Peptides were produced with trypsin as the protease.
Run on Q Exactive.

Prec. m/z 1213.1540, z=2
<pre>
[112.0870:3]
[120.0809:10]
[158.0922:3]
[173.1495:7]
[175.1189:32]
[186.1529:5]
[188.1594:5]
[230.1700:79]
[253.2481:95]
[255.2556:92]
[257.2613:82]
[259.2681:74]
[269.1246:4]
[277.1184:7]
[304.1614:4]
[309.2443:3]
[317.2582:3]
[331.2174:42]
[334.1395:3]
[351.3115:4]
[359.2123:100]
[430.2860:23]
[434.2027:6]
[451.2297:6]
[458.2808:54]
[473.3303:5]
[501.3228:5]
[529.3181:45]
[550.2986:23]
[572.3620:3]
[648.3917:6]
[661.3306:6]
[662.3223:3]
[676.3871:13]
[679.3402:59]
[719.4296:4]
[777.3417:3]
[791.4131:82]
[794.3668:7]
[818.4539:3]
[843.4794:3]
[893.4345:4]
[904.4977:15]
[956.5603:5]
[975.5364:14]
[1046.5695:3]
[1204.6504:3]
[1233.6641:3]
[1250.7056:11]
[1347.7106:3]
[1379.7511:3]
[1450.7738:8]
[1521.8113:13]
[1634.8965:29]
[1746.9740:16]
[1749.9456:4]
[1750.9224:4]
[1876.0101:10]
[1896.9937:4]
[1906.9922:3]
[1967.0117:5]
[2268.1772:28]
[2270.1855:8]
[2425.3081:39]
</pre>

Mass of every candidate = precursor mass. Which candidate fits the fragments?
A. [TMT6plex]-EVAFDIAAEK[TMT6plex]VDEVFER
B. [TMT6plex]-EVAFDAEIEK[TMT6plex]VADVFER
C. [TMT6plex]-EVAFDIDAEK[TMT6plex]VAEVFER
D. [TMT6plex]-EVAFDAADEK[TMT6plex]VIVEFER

Answer: A, [TMT6plex]-EVAFDIAAEK[TMT6plex]VDEVFER.

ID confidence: 99%
Peak assignments:
ion	m/z
immonium R-NH3	112.0870
immonium F	120.0809
y1-NH3	158.0922
y1	175.1189
whole tag	230.1700
FE internal	277.1184
y2	304.1614
a1	331.2174
AFD internal	334.1395
b1	359.2123
a2	430.2860
y3-NH3	434.2027
y3	451.2297
b2	458.2808
a3	501.3228
b3	529.3181
y4	550.2986
K[TMT6plex]VD internal	572.3620
a4	648.3917
y5-H2O	661.3306
b4	676.3871
y5	679.3402
y6-NH3	777.3417
b5	791.4131
y6	794.3668
y7	893.4345
b6	904.4977
b7	975.5364
b8	1046.5695
prec-NH3²⁺	1204.6504
y8-NH3	1233.6641
y8	1250.7056
y10	1450.7738
y11	1521.8113
y12	1634.8965
b12	1746.9740
b13	1876.0101
y14	1896.9937
prec	2425.3081